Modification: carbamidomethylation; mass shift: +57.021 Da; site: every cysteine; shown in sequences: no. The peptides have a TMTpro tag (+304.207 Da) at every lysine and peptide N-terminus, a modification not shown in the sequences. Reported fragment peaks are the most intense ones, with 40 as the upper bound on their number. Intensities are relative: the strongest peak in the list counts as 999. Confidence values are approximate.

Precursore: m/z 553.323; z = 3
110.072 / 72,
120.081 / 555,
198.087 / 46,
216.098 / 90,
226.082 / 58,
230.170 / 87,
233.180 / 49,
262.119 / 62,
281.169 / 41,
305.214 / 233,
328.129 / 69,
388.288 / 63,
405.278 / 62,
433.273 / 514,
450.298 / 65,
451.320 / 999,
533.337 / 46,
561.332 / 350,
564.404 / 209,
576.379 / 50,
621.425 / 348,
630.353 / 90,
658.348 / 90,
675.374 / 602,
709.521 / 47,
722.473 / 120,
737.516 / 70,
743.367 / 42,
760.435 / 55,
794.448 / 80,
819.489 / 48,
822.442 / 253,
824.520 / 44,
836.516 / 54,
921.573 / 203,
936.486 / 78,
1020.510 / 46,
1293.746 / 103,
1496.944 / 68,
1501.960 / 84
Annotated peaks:
120.081: immonium F
198.087: internal NT-H2O
216.098: internal NT
262.119: internal NF
305.214: whole tag
405.278: a1+
433.273: b1+
451.320: y1+
533.337: a2+
561.332: b2+
564.404: y2+
621.425: y3+
658.348: b3-NH3+
675.374: b3+
722.473: y4+
794.448: a4+
819.489: y5-NH3+
822.442: b4+
836.516: y5+
936.486: b5+
1020.510: b6-NH3+
Peptide: QQNFNTGIK
Est. probability: 0.99
Theoretical neutral mass: 1656.9444 Da
Protein: Spectrin alpha chain, non-erythrocytic 1 (SPTAN1, A0A9F2WB58)
Location: 1677-1685
Observed mass: 1656.947 Da
Order taken from the database: none

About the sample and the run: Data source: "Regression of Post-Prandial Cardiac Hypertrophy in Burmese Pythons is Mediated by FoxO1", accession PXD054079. The analysed material came from Python bivittatus. Recorded for this sample: material: heart ventricle tissue; mixed: pooled feeding timepoints (TMT multiplex). Protein cleavage by trypsin. MS instrument: Q Exactive HF-X. The software merged each recognised isotope cluster into one peak at charge 1.